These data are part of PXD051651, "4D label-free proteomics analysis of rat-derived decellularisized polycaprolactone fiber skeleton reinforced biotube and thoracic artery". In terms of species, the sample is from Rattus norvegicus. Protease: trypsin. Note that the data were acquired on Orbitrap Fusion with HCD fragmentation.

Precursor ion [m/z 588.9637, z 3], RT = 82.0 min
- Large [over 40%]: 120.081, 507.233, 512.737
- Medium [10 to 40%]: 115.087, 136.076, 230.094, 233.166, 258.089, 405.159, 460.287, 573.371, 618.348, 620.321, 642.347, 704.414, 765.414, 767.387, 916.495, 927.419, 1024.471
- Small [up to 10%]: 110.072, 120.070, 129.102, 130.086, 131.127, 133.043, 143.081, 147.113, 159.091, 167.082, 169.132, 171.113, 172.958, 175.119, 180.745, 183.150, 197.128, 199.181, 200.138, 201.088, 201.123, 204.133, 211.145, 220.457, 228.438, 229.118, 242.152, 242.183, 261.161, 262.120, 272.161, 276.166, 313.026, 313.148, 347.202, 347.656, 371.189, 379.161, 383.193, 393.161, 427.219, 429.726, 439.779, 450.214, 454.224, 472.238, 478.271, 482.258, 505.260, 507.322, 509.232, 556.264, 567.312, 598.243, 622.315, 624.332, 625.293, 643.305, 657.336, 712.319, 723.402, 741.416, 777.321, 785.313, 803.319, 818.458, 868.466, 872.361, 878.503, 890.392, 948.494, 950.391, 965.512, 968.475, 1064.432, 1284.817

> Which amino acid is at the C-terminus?
It is arginine (R).

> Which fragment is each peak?
a_2 = 115.087; immonium F = 120.081; immonium C(cam) = 133.043; b_2 = 143.081; internal VP-CO = 169.132; internal AV = 171.113; y_1 = 175.119; internal VP = 197.128; internal VE-CO = 201.123; internal VE = 229.118; internal PC[+57.0215]-CO = 230.094; internal FL-CO = 233.166; b_3 = 242.152; internal PC[+57.0215] = 258.089; internal FL = 261.161; internal TLG = 272.161; b_4 = 371.189; internal PC[+57.0215]F = 405.159; y_4 = 450.214; b_5-H2O = 454.224; b_5 = 472.238; y_5 = 507.233; y_9^2 = 512.737; b_6-H2O = 567.312; y_6 = 620.321; b_7-H2O = 624.332; b_7 = 642.347; b_8-H2O = 723.402; b_8 = 741.416; y_7 = 767.387; y_8 = 927.419; y_9 = 1024.471

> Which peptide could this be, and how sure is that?
AAVETLGVPC[+57.0215]FLGGMSR - 99%

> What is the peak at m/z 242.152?
The signal at m/z 242.152 is annotated b_3: the first 3 residues (AAV), charge 1+.

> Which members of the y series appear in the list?
y1, y4, y5, y6, y7, y8 and y9.

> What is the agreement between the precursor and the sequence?
The mass error is -0.3 ppm, as the calculated m/z is 588.9639.

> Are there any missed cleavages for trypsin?
No missed cleavages.